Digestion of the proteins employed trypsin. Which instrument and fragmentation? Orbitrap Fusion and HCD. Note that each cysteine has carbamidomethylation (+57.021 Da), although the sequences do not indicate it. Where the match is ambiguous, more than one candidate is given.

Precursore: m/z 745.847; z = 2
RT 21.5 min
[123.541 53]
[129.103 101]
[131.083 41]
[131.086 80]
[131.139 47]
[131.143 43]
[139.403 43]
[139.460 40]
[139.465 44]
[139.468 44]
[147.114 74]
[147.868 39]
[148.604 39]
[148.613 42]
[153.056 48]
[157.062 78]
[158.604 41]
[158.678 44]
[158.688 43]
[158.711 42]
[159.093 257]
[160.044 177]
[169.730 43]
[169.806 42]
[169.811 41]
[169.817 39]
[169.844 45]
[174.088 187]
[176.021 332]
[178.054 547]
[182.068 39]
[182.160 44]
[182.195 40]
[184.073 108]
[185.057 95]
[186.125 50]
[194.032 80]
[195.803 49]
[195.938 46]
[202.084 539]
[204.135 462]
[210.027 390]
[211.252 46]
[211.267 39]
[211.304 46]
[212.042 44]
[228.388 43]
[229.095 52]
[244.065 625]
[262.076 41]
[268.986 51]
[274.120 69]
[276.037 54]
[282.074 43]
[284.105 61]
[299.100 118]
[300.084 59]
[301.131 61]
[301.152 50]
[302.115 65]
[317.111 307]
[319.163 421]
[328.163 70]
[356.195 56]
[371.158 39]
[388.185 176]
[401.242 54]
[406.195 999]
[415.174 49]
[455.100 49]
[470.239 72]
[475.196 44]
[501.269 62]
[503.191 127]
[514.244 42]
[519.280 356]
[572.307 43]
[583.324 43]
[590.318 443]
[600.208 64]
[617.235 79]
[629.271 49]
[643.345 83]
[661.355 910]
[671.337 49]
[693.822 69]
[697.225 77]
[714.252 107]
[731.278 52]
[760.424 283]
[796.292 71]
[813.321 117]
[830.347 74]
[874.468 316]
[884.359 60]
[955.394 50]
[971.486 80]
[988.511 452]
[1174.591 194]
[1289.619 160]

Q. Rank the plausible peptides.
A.
- NSDWNNVAAISN[Deamidated]GK (99%)

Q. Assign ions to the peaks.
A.
y1-H2O: 129.103
y1: 147.114
W immonium: 159.093
a2: 174.088
b2-H2O: 184.073
b2-NH3: 185.057
y2-H2O: 186.125
b2: 202.084
y2: 204.135
int NN: 229.095
int DW-CO: 274.120
b3-H2O: 299.100
b3-NH3: 300.084
int WN: 301.131
y3-H2O: 301.152
int DW: 302.115
b3: 317.111
y3: 319.163
int NNV: 328.163
int NVAA: 356.195
y4-H2O: 388.185
y4: 406.195
int WNN: 415.174
a4: 475.196
y5-H2O: 501.269
b4: 503.191
int WNNV: 514.244
y5: 519.280
y6-H2O: 572.307
y6: 590.318
b5-NH3: 600.208
b5: 617.235
y7-H2O: 643.345
y7: 661.355
b6-NH3: 714.252
b6: 731.278
y8: 760.424
b7-NH3: 813.321
b7: 830.347
y9: 874.468
b8-NH3: 884.359
b9-NH3: 955.394
y10-NH3: 971.486
y10: 988.511
y11: 1174.591
y12: 1289.619

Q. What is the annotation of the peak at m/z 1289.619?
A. That peak, m/z 1289.619, is y12: the last 12 residues (DWNNVAAISNGK), charge 1+.

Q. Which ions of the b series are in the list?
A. b2, b3, b4, b5, b6 and b7.

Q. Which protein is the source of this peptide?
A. Asl1-like glycosyl hydrolase catalytic domain-containing protein (KsCSTR_38890, Q1PUP1, Kuenenia stuttgartiensis), residues 441 to 454; it is shared, with other genes numbering 1.